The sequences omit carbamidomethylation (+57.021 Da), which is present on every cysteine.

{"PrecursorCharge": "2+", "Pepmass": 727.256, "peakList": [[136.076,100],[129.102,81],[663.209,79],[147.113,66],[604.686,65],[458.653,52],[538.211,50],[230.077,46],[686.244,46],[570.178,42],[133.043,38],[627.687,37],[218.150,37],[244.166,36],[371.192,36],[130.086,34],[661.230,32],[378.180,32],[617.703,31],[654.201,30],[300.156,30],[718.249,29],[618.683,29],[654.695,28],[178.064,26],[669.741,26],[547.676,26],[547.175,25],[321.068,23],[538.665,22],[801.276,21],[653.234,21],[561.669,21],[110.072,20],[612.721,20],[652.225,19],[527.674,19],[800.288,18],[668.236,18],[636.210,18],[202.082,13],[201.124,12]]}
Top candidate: DNYGELADCCAK with a calcium ion in place of two protons (+37.947 Da); the site is not settled
Assignment confidence: 90%
Source protein: Albumin (Alb, P02770)
Observed mass: 1452.497 Da
Fragment assignments:
y1-18	129.102
y1-17	130.086
imm. C(cam)	133.043
imm. Y	136.076
y1	147.113
y2-17	201.124
a2	202.082
y2	218.150
b2	230.077
internal-LAD	300.156
y3	378.180
y4	538.211
y10^2+	612.721
y5-17	636.210
y5	653.234
y11-17^2+	661.230
y11^2+	669.741
p-18^2+	718.249
b7	801.276

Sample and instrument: The sample was prepared from Rattus norvegicus. Enzyme: trypsin.